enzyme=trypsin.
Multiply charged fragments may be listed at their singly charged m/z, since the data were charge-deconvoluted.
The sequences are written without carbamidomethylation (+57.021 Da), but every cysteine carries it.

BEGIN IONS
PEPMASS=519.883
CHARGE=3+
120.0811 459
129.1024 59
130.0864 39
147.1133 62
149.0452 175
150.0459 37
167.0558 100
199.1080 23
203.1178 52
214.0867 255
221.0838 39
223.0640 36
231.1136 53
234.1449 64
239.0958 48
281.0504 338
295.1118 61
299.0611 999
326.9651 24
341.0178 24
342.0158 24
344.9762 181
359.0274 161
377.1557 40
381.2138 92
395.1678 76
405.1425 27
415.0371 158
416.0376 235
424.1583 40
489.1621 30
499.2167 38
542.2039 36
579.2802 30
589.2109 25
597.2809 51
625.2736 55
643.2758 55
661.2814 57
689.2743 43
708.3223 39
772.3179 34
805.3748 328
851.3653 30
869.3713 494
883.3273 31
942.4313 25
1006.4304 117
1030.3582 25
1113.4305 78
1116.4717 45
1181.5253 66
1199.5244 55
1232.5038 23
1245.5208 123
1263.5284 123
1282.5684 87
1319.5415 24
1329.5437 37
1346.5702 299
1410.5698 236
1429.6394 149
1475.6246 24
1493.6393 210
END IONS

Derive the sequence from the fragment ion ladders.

Precursor (3+) at m/z 519.883: neutral mass 1556.627 Da.

y series read C-terminus first; origin at water plus a proton (19.018):
y1 147.1133: +128.0955 = K
y2 234.1449: +87.0316 = S
y3 381.2138: +147.0689 = F
y5 643.2758: +262.0620 = maybe D + M(+15.99), or M + M; order not shown
y6 772.3179: +129.0421 = E
y7 869.3713: +97.0534 = P
y8 1006.4304: +137.0591 = H
y10 1263.5284: +257.0980 = maybe A + W, or C(+57.02) + P, or E + Q; order not shown
y11 1410.5698: +147.0414 = M(+15.99)
Between the last y ion and the whole peptide (MH+): 147.06 = F

b-ion series, N-terminus onward, starting at 1.007 (a proton):
b2 295.1118: +294.1045 = maybe F + M(+15.99), or M + Y; order not shown
b3 424.1583: +129.0465 = E
b5 689.2743: +265.1160 = maybe H + Q; order not shown

The complement of y 1006.4304 lies 128.05 from b 424.1583: Q

These steps get as far as FM[Oxidation]EQHPE[gap 262.0620]FSK, leaving the gaps open.

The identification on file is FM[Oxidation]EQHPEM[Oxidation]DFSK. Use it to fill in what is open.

Gap 262.0620 -> M[Oxidation]D (262.062)
The whole peptide comes to 1556.628 Da, against 1556.627 measured.

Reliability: confident
Interpreted peaks:
147.1133,y1
234.1449,y2
381.2138,y3
643.2758,y5
772.3179,y6
869.3713,y7
1006.4304,y8
1263.5284,y10
1410.5698,y11
295.1118,b2
424.1583,b3
689.2743,b5
589.2109,b9^2+
129.1024,y1-18
130.0864,y1-17
579.2802,y5-64
625.2736,y5-18
708.3223,y6-64
805.3748,y7-64
851.3653,y7-18
942.4313,y8-64
1116.4717,y9-18
1245.5208,y10-18
1346.5702,y11-64
231.1136,b2-64
1113.4305,b9-64
661.2814,a5
377.1557,internal EQH-18
395.1678,internal EQH
405.1425,internal M[Oxidation]EQ
489.1621,internal PEM[Oxidation]D
542.2039,internal M[Oxidation]EQH
120.0811,imm. F